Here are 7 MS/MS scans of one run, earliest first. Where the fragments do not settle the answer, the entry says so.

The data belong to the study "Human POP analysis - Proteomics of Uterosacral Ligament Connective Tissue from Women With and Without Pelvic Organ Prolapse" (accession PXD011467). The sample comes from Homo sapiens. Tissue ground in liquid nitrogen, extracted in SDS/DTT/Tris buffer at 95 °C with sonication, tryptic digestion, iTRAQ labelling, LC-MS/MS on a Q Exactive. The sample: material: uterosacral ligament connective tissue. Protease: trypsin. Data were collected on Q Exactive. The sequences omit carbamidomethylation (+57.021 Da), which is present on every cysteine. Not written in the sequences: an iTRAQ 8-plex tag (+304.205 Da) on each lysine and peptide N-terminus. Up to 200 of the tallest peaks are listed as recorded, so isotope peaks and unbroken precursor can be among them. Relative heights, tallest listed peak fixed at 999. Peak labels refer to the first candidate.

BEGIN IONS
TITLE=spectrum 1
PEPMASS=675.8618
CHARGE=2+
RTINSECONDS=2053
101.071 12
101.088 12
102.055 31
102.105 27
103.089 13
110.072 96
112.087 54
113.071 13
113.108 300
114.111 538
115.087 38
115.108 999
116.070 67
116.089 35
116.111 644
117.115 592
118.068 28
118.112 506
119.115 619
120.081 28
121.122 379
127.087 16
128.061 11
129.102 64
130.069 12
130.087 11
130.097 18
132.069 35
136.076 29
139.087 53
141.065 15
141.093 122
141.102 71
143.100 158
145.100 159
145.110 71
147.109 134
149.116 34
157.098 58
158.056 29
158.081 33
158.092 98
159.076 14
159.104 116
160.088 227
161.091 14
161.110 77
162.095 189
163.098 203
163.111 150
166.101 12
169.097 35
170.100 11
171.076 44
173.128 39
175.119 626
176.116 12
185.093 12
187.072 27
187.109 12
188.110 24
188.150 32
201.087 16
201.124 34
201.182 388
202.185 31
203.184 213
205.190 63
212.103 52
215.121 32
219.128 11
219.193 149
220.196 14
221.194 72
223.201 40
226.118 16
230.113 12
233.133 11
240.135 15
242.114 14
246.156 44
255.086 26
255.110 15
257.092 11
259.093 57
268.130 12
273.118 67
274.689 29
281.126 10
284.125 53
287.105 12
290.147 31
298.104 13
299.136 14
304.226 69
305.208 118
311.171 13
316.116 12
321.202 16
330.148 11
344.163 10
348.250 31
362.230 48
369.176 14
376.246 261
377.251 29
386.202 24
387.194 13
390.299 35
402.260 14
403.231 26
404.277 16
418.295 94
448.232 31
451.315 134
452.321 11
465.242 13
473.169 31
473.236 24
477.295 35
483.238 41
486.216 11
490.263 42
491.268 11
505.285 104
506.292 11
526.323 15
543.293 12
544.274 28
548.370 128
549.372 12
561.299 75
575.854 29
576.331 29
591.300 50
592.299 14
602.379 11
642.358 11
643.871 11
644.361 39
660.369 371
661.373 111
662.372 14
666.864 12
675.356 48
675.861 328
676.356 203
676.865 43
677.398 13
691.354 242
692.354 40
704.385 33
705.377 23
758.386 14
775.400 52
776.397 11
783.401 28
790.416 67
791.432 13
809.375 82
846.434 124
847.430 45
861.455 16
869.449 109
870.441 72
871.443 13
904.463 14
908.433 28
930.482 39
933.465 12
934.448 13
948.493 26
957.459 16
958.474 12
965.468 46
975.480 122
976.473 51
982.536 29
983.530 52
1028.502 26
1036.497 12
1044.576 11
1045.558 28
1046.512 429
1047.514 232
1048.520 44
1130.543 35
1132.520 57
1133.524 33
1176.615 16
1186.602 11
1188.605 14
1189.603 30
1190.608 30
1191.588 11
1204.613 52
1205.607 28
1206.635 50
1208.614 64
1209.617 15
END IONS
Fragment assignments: 102.055 [imm E], 112.087 [imm R-NH3], 113.108 [tag reporter], 114.111 [tag reporter], 115.108 [tag reporter], 116.111 [tag reporter], 117.115 [tag reporter], 118.112 [tag reporter], 119.115 [tag reporter], 121.122 [tag reporter], 158.092 [y1-NH3], 175.119 [y1], 273.118 [y2-NH3], 290.147 [y2], 298.104 [EAD-H2O internal], 316.116 [EAD internal], 348.250 [a1], 376.246 [b1], 377.251 [b1 isotope], 386.202 [y3-NH3], 403.231 [y3], 473.236 [y4-NH3], 477.295 [a2], 490.263 [y4], 491.268 [y4 isotope], 543.293 [y5-H2O], 544.274 [y5-NH3], 561.299 [y5], 576.331 [b3], 642.358 [y6-H2O], 660.369 [y6], 661.373 [y6 isotope], 662.372 [y6 2nd isotope], 666.864 [precursor-H2O++], 675.861 [precursor++], 691.354 [b4], 692.354 [b4 isotope], 775.400 [y7], 776.397 [y7 isotope], 790.416 [b5], 846.434 [y8], 847.430 [y8 isotope], 861.455 [b6], 930.482 [b7-H2O], 948.493 [b7], 957.459 [y9-H2O], 975.480 [y9], 1176.615 [b9]
Candidate peptides:
* AEADVASLN[+0.9840]R 99%
Modified residues: deamidation on N9 | Elemental formula: C49[13C]7H95N16[15N]O21 | Calculated mass: 1349.7094 Da | Residues the ladder does not order: none

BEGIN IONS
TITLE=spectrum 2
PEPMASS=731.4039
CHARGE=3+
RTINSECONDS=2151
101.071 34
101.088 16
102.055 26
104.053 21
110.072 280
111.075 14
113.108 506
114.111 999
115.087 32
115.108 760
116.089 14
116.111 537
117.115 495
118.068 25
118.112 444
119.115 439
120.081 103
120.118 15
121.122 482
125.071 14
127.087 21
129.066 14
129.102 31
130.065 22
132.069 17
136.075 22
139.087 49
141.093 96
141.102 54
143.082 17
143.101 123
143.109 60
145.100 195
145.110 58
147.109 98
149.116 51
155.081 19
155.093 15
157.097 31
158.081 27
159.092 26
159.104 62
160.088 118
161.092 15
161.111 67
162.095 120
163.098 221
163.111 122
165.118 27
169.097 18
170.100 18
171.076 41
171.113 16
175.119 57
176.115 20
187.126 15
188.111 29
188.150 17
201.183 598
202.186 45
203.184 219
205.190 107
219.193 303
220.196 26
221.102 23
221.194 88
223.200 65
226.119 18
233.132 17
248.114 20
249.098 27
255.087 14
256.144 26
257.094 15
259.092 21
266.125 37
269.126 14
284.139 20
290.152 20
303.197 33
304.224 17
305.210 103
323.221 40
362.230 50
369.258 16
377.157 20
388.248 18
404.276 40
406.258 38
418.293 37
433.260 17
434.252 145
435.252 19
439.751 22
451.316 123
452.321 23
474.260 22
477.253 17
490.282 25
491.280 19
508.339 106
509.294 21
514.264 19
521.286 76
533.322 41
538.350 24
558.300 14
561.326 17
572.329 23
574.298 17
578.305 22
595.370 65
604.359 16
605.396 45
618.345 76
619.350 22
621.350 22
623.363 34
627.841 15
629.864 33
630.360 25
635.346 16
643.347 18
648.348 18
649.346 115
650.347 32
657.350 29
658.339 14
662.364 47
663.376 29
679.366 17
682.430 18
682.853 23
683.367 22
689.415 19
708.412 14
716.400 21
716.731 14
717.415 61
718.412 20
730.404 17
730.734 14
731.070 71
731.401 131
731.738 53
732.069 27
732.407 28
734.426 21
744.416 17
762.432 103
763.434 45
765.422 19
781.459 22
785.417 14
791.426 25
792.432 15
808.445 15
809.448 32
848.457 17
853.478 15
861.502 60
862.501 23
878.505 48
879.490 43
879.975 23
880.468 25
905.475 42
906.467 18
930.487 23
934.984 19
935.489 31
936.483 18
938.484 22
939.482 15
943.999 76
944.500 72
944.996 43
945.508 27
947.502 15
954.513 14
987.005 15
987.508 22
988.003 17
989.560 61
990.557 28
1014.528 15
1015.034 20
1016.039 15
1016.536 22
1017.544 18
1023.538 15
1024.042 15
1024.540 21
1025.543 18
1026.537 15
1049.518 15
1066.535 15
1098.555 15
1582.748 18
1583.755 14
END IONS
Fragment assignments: 102.055 [imm E], 113.108 [tag reporter], 114.111 [tag reporter], 115.108 [tag reporter], 116.111 [tag reporter], 117.115 [tag reporter], 118.112 [tag reporter], 119.115 [tag reporter], 120.118 [tag reporter], 121.122 [tag reporter], 159.092 [imm W], 305.210 [tag ion], 406.258 [a1], 434.252 [b1], 435.252 [b1 isotope], 439.751 [y5++], 451.316 [y1], 452.321 [y1 isotope], 474.260 [b5++], 490.282 [y6++], 514.264 [b6-NH3++], 533.322 [b2], 538.350 [y2], 558.300 [b7++], 595.370 [y3], 648.348 [b9-H2O++], 657.350 [b9++], 662.364 [b3], 731.070 [precursor+++], 731.401 [precursor+++ isotope], 731.738 [precursor+++ 2nd isotope], 732.069 [precursor+++ 3rd isotope], 763.434 [y4-H2O], 765.422 [y11++], 781.459 [y4], 878.505 [y5], 879.490 [y13++], 930.487 [b5-NH3], 947.502 [b5], 1098.555 [b7-NH3]
Candidate peptides:
* EVEERPAPTPWGSK isolated at M+1 90%
Modified residues: only the fixed ones | Elemental formula: C84[13C]14H155N25[15N]2O29 | Calculated mass: 2190.1894 Da | From protein: Actin-related protein 2/3 complex subunit 1B (ARPC1B, O15143) | Position in protein: 175-188 | Residues the ladder does not order: E4-R5, P6-A7

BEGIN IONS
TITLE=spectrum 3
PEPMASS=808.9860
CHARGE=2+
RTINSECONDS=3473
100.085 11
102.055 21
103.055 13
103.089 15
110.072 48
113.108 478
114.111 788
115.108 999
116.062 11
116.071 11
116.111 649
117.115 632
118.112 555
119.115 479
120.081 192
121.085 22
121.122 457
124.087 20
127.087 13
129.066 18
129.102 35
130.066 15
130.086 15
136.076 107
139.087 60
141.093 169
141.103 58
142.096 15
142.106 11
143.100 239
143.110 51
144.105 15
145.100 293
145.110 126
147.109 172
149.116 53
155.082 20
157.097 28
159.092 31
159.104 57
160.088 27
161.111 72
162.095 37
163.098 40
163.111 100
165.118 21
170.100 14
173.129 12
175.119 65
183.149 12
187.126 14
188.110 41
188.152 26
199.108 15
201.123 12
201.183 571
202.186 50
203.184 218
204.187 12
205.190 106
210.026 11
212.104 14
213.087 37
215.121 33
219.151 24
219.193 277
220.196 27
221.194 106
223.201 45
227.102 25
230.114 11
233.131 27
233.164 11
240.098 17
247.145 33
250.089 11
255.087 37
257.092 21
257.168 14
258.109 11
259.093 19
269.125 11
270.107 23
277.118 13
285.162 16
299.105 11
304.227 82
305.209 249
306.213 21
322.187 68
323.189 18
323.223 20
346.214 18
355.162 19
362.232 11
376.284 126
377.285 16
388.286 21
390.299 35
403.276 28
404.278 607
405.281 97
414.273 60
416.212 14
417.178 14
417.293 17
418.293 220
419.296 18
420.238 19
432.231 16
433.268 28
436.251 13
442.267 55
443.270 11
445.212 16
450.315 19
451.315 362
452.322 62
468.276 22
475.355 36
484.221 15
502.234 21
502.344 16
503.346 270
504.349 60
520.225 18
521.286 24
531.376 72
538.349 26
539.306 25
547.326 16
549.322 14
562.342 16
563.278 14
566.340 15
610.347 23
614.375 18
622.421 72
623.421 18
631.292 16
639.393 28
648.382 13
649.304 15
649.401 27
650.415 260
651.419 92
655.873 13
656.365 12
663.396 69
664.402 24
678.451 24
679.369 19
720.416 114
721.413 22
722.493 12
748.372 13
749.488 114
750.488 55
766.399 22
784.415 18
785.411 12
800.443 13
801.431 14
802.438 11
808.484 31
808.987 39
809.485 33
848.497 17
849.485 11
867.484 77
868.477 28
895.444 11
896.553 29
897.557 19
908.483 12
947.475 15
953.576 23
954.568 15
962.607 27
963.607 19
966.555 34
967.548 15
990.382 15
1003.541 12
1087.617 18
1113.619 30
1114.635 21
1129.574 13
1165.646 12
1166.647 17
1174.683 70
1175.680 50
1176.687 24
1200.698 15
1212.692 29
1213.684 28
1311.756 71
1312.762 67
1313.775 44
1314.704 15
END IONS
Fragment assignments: 113.108 [tag reporter], 114.111 [tag reporter], 115.108 [tag reporter], 116.111 [tag reporter], 117.115 [tag reporter], 118.112 [tag reporter], 119.115 [tag reporter], 121.122 [tag reporter], 270.107 [GPD internal], 305.209 [tag ion], 306.213 [tag ion isotope], 346.214 [VFV internal], 376.284 [a1], 377.285 [a1 isotope], 404.278 [b1], 405.281 [b1 isotope], 417.178 [FGPD internal], 451.315 [y1], 452.322 [y1 isotope], 475.355 [a2], 503.346 [b2], 504.349 [b2 isotope], 549.322 [y2-NH3], 566.340 [y2], 622.421 [a3], 623.421 [a3 isotope], 650.415 [b3], 651.419 [b3 isotope], 663.396 [y3], 664.402 [y3 isotope], 720.416 [y4], 721.413 [y4 isotope], 749.488 [b4], 750.488 [b4 isotope], 808.484 [precursor++], 808.987 [precursor++ isotope], 809.485 [precursor++ 2nd isotope], 849.485 [y5-H2O], 867.484 [y5], 896.553 [b5], 897.557 [b5 isotope], 953.576 [b6], 966.555 [y6], 1113.619 [y7], 1165.646 [b8], 1166.647 [b8 isotope], 1212.692 [y8]
Candidate peptides:
* VVFVFGPDK isolated at M+1 99%
Modified residues: only the fixed ones | Elemental formula: C64[13C]14H122N16[15N]2O18 | Calculated mass: 1614.9595 Da | From protein: Peroxiredoxin-6 (PRDX6, P30041) | Position in protein: 133-141 | Residues the ladder does not order: none

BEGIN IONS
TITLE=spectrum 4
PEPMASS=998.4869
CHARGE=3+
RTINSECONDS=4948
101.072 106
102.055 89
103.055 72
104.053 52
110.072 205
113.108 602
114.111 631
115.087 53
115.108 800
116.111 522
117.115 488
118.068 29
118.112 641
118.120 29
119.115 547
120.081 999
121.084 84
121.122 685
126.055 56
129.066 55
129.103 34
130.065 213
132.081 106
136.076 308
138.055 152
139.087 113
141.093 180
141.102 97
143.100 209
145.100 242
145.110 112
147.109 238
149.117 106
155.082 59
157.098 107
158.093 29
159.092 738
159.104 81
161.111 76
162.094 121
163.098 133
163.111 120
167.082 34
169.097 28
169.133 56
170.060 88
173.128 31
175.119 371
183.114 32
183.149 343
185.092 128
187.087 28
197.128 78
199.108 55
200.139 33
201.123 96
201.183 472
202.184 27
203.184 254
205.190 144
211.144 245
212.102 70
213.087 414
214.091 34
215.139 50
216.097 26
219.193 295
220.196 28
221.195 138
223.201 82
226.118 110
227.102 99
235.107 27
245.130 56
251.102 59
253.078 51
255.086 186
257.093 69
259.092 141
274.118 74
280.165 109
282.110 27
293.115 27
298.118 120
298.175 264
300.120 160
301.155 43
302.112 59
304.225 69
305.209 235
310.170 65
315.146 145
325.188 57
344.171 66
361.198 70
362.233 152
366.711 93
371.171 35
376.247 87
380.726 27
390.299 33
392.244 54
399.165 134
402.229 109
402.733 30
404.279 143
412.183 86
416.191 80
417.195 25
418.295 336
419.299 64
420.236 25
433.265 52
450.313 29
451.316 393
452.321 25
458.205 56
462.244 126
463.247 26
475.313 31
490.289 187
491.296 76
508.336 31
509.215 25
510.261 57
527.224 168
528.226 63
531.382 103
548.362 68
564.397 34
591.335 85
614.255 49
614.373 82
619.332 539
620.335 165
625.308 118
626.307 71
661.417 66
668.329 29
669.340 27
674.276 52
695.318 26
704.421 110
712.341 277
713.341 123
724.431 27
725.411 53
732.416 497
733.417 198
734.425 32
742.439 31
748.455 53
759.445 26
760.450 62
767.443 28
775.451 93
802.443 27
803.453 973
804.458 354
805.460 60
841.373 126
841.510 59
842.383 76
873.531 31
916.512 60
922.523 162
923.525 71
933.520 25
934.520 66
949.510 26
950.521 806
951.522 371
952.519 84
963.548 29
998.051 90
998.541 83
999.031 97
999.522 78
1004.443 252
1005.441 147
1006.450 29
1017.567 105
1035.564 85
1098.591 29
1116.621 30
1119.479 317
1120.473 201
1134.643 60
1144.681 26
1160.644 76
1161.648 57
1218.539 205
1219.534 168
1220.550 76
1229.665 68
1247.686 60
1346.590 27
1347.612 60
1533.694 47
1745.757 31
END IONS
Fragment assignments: 101.072 [imm Q], 102.055 [imm E], 113.108 [tag reporter], 114.111 [tag reporter], 115.108 [tag reporter], 116.111 [tag reporter], 117.115 [tag reporter], 118.112 [tag reporter], 118.120 [tag reporter], 119.115 [tag reporter], 121.122 [tag reporter], 136.076 [imm Y], 158.093 [y1-NH3], 159.092 [imm W], 175.119 [y1], 280.165 [PLS-H2O internal], 282.110 [SPD-H2O internal], 298.175 [PLS internal], 300.120 [SPD internal], 305.209 [tag ion], 344.171 [y2-NH3], 361.198 [y2], 362.233 [b1], 399.165 [PDW internal], 412.183 [y6-H2O++], 462.244 [y3], 463.247 [y3 isotope], 490.289 [b2], 491.296 [b2 isotope], 527.224 [PDWQ internal], 528.226 [PDWQ internal isotope], 591.335 [a3], 619.332 [b3], 620.335 [b3 isotope], 625.308 [y4], 626.307 [y4 isotope], 695.318 [y5-NH3], 704.421 [a4], 712.341 [y5], 713.341 [y5 isotope], 732.416 [b4], 733.417 [b4 isotope], 734.425 [b4 2nd isotope], 803.453 [b5], 804.458 [b5 isotope], 805.460 [b5 2nd isotope], 841.373 [y6], 842.383 [y6 isotope], 922.523 [a6], 923.525 [a6 isotope], 950.521 [b6], 951.522 [b6 isotope], 952.519 [b6 2nd isotope], 1004.443 [y7], 1005.441 [y7 isotope], 1006.450 [y7 2nd isotope], 1119.479 [y8], 1120.473 [y8 isotope], 1218.539 [y9], 1219.534 [y9 isotope], 1247.686 [b9], 1346.590 [y10]
Candidate peptides:
* GQELAFPLSPDWQVDYESYTWR isolated at M+2 98%
Modified residues: only the fixed ones | Elemental formula: C132[13C]7H195N32[15N]O41 | Calculated mass: 2990.4393 Da | From protein: Elongation factor 1-gamma (EEF1G, P26641) | Position in protein: 379-400 | Residues the ladder does not order: P7-S9, P10-W12

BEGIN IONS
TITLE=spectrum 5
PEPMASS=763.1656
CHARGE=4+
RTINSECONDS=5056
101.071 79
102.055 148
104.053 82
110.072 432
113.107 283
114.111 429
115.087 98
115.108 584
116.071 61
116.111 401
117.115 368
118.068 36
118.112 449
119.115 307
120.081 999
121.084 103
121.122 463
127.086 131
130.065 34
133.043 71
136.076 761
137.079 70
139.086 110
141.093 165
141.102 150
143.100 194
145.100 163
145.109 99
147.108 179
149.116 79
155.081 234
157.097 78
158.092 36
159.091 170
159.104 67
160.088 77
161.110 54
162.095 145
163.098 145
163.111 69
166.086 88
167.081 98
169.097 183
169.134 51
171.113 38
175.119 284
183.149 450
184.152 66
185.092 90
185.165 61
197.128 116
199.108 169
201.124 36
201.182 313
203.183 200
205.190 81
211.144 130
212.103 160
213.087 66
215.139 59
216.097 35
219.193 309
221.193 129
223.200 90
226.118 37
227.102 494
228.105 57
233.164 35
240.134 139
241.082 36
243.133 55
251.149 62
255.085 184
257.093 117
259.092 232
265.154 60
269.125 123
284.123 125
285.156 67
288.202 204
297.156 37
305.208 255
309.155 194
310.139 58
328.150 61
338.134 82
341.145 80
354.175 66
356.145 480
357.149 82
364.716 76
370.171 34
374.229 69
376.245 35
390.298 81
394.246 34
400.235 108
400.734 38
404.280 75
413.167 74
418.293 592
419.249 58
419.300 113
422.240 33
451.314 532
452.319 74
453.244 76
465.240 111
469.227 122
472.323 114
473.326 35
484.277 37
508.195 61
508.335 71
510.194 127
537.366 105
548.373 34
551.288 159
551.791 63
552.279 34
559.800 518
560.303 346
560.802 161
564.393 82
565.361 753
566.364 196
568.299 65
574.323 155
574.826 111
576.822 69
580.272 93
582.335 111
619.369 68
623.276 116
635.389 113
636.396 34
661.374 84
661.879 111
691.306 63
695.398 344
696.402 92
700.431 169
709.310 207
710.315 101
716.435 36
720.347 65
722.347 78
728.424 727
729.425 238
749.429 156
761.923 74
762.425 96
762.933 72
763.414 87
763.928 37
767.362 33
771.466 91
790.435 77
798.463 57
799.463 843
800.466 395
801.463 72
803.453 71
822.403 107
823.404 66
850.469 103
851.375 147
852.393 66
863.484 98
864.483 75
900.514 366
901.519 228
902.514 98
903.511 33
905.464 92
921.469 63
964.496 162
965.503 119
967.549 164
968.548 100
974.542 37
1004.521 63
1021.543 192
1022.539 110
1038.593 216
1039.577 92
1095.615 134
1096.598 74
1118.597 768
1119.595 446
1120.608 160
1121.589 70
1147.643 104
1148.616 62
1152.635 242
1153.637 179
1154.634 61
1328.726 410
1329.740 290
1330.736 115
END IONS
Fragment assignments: 102.055 [imm E], 113.107 [tag reporter], 114.111 [tag reporter], 115.108 [tag reporter], 116.111 [tag reporter], 117.115 [tag reporter], 118.112 [tag reporter], 119.115 [tag reporter], 121.122 [tag reporter], 136.076 [imm Y], 137.079 [imm Y isotope], 158.092 [y1-NH3], 175.119 [y1], 212.103 [GGP internal], 240.134 [APA internal], 269.125 [PGN internal], 284.123 [GPE internal], 288.202 [y2], 297.156 [PAAG internal], 338.134 [PEE-H2O internal], 341.145 [GGPE internal], 354.175 [PAAGG internal], 356.145 [PEE internal], 357.149 [PEE internal isotope], 370.171 [PGNT internal], 390.298 [a1], 413.167 [GPEE internal], 418.293 [b1], 419.300 [b1 isotope], 469.227 [PEEL internal], 472.323 [y4], 473.326 [y4 isotope], 537.366 [a2], 551.288 [y10-NH3++], 551.791 [y10-NH3++ isotope], 559.800 [y10++], 560.303 [y10++ isotope], 560.802 [y10++ 2nd isotope], 565.361 [b2], 566.364 [b2 isotope], 568.299 [PEELV internal], 635.389 [y5], 636.396 [y5 isotope], 700.431 [a3], 728.424 [b3], 729.425 [b3 isotope], 749.429 [y6], 771.466 [a4], 799.463 [b4], 800.466 [b4 isotope], 801.463 [b4 2nd isotope], 850.469 [y7], 967.549 [b6], 968.548 [b6 isotope], 1004.521 [y9-NH3], 1021.543 [y9], 1022.539 [y9 isotope], 1038.593 [b7], 1095.615 [b8], 1118.597 [y10], 1119.595 [y10 isotope], 1120.608 [y10 2nd isotope], 1152.635 [b9], 1153.637 [b9 isotope], 1154.634 [b9 2nd isotope], 1328.726 [y12], 1329.740 [y12 isotope], 1330.736 [y12 2nd isotope]
Candidate peptides:
* LFYAPAAGGPEELVPIPGNTNYAILR isolated at M+2 99%
Modified residues: only the fixed ones | Elemental formula: C135[13C]7H219N34[15N]O39 | Calculated mass: 3046.6435 Da | From protein: Collagen alpha-1(XII) chain (COL12A1, Q99715) | Position in protein: 1876-1901 | Residues the ladder does not order: P5-A6, P10-V14, P15-I16, G18-N19, A23-I24

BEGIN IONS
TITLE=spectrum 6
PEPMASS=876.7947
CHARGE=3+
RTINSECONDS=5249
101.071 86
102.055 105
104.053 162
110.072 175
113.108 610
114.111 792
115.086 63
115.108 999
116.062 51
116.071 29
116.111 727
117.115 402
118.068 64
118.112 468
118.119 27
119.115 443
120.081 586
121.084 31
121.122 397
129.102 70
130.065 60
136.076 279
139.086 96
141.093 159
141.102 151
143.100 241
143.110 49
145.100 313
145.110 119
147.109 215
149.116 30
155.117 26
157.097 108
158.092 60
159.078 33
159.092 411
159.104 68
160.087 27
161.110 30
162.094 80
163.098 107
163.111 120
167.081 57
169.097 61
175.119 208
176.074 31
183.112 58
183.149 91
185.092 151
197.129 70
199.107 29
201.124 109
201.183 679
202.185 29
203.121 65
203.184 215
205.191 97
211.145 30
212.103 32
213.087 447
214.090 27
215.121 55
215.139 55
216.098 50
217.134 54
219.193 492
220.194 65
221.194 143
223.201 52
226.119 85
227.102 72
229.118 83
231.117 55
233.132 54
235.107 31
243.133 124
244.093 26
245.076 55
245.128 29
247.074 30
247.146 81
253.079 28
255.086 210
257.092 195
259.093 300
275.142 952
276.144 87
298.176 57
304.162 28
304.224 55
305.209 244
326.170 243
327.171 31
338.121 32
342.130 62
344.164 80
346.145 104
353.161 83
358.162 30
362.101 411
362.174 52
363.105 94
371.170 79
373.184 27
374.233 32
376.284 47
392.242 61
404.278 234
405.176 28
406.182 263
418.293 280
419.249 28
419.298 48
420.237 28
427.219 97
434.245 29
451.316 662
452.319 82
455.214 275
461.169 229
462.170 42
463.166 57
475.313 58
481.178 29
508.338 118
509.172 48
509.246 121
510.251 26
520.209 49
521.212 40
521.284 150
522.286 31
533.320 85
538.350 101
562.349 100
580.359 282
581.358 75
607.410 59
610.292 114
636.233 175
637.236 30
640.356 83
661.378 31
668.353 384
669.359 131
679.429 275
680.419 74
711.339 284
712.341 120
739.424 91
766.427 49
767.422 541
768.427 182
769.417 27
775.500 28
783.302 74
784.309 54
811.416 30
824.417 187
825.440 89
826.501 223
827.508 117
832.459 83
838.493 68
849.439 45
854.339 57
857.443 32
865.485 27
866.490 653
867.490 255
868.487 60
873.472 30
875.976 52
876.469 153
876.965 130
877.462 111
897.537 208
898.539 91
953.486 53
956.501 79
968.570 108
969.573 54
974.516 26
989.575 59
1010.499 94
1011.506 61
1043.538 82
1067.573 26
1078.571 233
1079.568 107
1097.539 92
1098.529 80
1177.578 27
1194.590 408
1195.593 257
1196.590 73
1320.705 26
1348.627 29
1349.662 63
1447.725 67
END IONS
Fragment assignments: 102.055 [imm E], 113.108 [tag reporter], 114.111 [tag reporter], 115.108 [tag reporter], 116.111 [tag reporter], 117.115 [tag reporter], 118.112 [tag reporter], 118.119 [tag reporter], 119.115 [tag reporter], 121.122 [tag reporter], 136.076 [imm Y], 158.092 [y1-NH3], 159.092 [imm W], 175.119 [y1], 298.176 [LPS internal], 305.209 [tag ion], 326.170 [PDL internal], 327.171 [PDL internal isotope], 353.161 [PSW-H2O internal], 358.162 [DLE internal], 371.170 [PSW internal], 392.242 [b1], 427.219 [ELPS internal], 455.214 [PDLE internal], 509.246 [y4], 510.251 [y4 isotope], 521.284 [b2], 522.286 [b2 isotope], 610.292 [y5], 640.356 [a3], 668.353 [b3], 669.359 [b3 isotope], 711.339 [y6], 712.341 [y6 isotope], 739.424 [a4], 767.422 [b4], 768.427 [b4 isotope], 824.417 [y7], 838.493 [a5], 866.490 [b5], 867.490 [b5 isotope], 868.487 [b5 2nd isotope], 1010.499 [y8], 1011.506 [y8 isotope], 1078.571 [b7], 1079.568 [b7 isotope], 1097.539 [y9], 1177.578 [y10-NH3], 1194.590 [y10], 1195.593 [y10 isotope], 1196.590 [y10 2nd isotope], 1320.705 [b9]
Candidate peptides:
* SEFVVPDLELPSWLTTGNYR isolated at M+1 99%
Modified residues: only the fixed ones | Elemental formula: C114[13C]7H183N28[15N]O36 | Calculated mass: 2626.3586 Da | From protein: Ganglioside GM2 activator (GM2A, P17900) | Position in protein: 150-169 | Residues the ladder does not order: P6-D7, L8-E9, G17-Y19

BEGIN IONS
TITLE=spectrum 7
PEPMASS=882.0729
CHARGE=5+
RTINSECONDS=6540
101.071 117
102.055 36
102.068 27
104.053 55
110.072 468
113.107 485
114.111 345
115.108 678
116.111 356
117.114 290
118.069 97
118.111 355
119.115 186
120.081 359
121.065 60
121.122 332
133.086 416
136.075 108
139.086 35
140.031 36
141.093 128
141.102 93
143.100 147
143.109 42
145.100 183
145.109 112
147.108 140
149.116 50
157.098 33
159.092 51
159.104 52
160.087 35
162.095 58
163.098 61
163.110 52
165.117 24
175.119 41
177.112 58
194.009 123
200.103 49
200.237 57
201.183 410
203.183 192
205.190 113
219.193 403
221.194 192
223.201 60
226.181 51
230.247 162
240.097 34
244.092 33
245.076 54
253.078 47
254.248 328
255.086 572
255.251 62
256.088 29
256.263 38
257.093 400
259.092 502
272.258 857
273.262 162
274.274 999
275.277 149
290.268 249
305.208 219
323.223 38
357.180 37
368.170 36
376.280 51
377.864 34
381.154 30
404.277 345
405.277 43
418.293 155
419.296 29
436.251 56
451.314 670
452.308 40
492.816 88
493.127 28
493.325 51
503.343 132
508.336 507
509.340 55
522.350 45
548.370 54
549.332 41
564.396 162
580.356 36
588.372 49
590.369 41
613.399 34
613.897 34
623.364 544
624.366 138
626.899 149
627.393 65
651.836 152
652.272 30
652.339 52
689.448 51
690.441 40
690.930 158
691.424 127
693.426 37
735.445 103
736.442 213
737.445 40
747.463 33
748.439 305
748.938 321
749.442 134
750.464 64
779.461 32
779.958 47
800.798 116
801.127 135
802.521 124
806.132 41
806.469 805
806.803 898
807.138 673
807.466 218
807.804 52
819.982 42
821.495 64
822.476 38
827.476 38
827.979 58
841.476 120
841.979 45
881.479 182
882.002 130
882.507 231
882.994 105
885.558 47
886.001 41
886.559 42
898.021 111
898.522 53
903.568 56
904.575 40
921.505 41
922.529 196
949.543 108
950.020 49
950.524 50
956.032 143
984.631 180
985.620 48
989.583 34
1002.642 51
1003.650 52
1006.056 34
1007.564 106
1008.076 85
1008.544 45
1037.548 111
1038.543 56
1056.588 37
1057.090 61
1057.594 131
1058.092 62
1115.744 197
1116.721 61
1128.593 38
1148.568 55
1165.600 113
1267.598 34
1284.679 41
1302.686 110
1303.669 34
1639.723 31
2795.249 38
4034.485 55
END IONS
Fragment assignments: 101.071 [imm Q], 102.055 [imm E], 104.053 [imm M], 113.107 [tag reporter], 114.111 [tag reporter], 115.108 [tag reporter], 116.111 [tag reporter], 117.114 [tag reporter], 118.111 [tag reporter], 119.115 [tag reporter], 121.122 [tag reporter], 305.208 [tag ion], 436.251 [b1], 451.314 [y1], 549.332 [b2], 564.396 [y2], 747.463 [b4], 750.464 [y4], 779.461 [b11++], 779.958 [b11++ isotope], 821.495 [y5], 827.979 [b12++], 949.543 [y6], 1006.056 [b16++]
Candidate peptides:
* MLVVLLQANRDPDAGIDEAQVEQDAQALFQAGELK isolated at M+2 40%
* MLVVLLQAN[+0.9840]RDPDAGIDEAQVEQDAQALFQAGELK isolated at M+1 15%
* none of these 45%
A deamidated peptide is hard to tell from a heavier isotope of the unmodified one.